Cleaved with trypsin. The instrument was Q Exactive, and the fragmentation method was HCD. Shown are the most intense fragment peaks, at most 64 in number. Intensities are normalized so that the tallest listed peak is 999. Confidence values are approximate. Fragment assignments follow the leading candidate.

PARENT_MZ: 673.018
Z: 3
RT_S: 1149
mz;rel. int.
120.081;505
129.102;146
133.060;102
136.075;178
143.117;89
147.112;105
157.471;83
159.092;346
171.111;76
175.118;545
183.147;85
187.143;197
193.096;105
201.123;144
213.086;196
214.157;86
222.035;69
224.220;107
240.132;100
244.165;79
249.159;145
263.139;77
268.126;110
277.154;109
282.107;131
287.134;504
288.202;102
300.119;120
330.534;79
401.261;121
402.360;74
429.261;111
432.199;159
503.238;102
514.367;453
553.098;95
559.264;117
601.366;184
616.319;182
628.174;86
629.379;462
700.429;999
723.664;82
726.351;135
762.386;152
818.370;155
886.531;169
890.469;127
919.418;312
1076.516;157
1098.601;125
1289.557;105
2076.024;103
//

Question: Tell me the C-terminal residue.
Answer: That is arginine (R).

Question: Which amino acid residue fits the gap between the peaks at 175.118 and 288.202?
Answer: The residue matching the gap of 113.084 is leucine or isoleucine (L/I), residue mass 113.084.

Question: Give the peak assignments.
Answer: 175.118 is y1 +R | 288.202 is y2 +I | 514.367 is y4 +IL | 700.429 is y6 +AD | 886.531 is y8 +SV | 1098.601 is y10 +PD | 432.199 is b3 +FFH | 503.238 is b4 +A | 616.319 is b5 +I | 818.370 is b7 +SD | 919.418 is b8 +T | 143.117 is internal VA-CO | 171.111 is internal VA | 201.123 is internal IS | 213.086 is internal PD | 282.107 is internal PDS-H2O | 300.119 is internal PDS | 120.081 is imm(F)

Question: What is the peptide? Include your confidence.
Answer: FFHAISDTPDSVADILIR
Reliability: 99%

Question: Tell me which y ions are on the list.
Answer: y1, y2, y4, y6, y8 and y10.

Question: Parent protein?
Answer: Uncharacterized protein (DDB_G0293034, Q54CD7, Dictyostelium discoideum), residues 246 to 263.